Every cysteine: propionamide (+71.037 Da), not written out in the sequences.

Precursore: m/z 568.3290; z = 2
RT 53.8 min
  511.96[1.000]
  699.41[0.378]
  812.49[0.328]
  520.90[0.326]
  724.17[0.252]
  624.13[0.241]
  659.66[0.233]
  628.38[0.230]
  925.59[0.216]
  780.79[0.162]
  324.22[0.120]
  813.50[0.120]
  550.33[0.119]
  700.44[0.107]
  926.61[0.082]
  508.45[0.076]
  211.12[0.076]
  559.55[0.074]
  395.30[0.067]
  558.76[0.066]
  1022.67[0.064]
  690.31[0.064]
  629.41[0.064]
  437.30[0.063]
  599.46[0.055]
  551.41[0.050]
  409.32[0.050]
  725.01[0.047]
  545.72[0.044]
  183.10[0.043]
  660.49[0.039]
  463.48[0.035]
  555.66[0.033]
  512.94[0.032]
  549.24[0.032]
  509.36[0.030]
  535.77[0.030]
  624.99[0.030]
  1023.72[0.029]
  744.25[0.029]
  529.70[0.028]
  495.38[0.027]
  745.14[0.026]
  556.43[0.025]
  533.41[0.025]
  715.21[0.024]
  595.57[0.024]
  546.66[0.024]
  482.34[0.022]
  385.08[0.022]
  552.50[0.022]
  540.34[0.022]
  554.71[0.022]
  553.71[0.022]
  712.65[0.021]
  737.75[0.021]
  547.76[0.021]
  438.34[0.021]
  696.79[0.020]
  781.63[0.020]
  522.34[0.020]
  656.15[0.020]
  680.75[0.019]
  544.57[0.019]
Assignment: IPIIAGFNYK, 99%
Mods: none | Molecular formula: C56H86N12O13 | Calculated monoisotopic mass: 1134.6437 Da | Error: -0.2 ppm | Bond coverage: 5 of 9 | Precursor neutral mass: 1134.643 Da | Order taken from the database: G6-K10
Peak identities:
  511.96[1.000] y(9)++
  699.41[0.378] y(6)
  812.49[0.328] y(7)
  520.90[0.326] ?
  724.17[0.252] ?
  624.13[0.241] ?
  659.66[0.233] ?
  628.38[0.230] y(5)
  925.59[0.216] y(8)
  780.79[0.162] ?
  324.22[0.120] b(3)
  813.50[0.120] y(7) 13C
  550.33[0.119] ?
  700.44[0.107] y(6) 13C
  926.61[0.082] y(8) 13C
  508.45[0.076] b(5)
  211.12[0.076] b(2)
  559.55[0.074] ?
  395.30[0.067] ?
  558.76[0.066] ?
  1022.67[0.064] y(9)
  690.31[0.064] ?
  629.41[0.064] y(5) 13C
  437.30[0.063] b(4)
  599.46[0.055] ?
  551.41[0.050] ?
  409.32[0.050] a(4)
  725.01[0.047] ?
  545.72[0.044] ?
  183.10[0.043] ?
  660.49[0.039] ?
  463.48[0.035] ?
  555.66[0.033] ?
  512.94[0.032] ?
  549.24[0.032] ?
  509.36[0.030] b(5) 13C
  535.77[0.030] ?
  624.99[0.030] ?
  1023.72[0.029] y(9) 13C
  744.25[0.029] ?
  529.70[0.028] ?
  495.38[0.027] ?
  745.14[0.026] ?
  556.43[0.025] ?
  533.41[0.025] ?
  715.21[0.024] ?
  595.57[0.024] ?
  546.66[0.024] ?
  482.34[0.022] ?
  385.08[0.022] ?
  552.50[0.022] ?
  540.34[0.022] ?
  554.71[0.022] ?
  553.71[0.022] ?
  712.65[0.021] ?
  737.75[0.021] ?
  547.76[0.021] ?
  438.34[0.021] b(4) 13C
  696.79[0.020] ?
  781.63[0.020] ?
  522.34[0.020] ?
  656.15[0.020] ?
  680.75[0.019] ?
  544.57[0.019] ?

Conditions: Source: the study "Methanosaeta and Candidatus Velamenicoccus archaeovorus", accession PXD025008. The protease used was trypsin. Instrument: LTQ Orbitrap Velos, CID. Fragment tolerance: 0.5 m/z.